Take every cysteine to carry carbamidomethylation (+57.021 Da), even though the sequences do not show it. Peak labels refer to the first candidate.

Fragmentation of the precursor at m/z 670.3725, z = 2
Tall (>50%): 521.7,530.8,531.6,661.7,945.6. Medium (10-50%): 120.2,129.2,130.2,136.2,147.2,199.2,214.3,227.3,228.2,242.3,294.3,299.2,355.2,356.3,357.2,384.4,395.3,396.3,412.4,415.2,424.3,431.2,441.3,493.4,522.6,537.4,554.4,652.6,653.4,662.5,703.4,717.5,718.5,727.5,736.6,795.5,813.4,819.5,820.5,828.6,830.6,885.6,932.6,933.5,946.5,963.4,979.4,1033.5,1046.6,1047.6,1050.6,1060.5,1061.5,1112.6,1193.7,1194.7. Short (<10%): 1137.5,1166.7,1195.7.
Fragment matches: p-H2O^2 = 661.7; b(8) = 945.6; y(1) = 147.2; y(3) = 395.3; b(8) 13C = 946.5; a(1) = 129.2; b(2) = 228.2; b(4)-H2O = 424.3; y(2) = 294.3; b(9) = 1046.6; y(4)-NH3 = 493.4; imm. F = 120.2; b(7) = 830.6; b(10) = 1193.7; b(6) = 717.5; b(10) 13C = 1194.7; b(9) 13C = 1047.6; y(9) = 1112.6; y(10)-NH3 = 1166.7
Candidates:
- RATLQFLDTFK [98%]
Chemical formula: C62H98N16O17
Error: +0.6 ppm
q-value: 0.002
Precursor neutral mass: 1338.730 Da

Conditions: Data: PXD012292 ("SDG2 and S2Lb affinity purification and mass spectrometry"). The material is from Arabidopsis thaliana. Affinity purification-mass spectrometry was used to identify proteins interacting with the Arabidopsis histone H3K4 methyltransferase SDG2 and the COMPASS-like subunit S2Lb. Immunoprecipitates from myc-SDG2 and S2Lb-GFP expressing seedlings were compared with wild-type seedling controls across biological replicates. Experimental condition: material: seedlings; time: 10 days old. Digestion enzyme: trypsin. Instrument = Orbitrap Fusion. Fragment masses are of low resolution, good to about 0.5 m/z.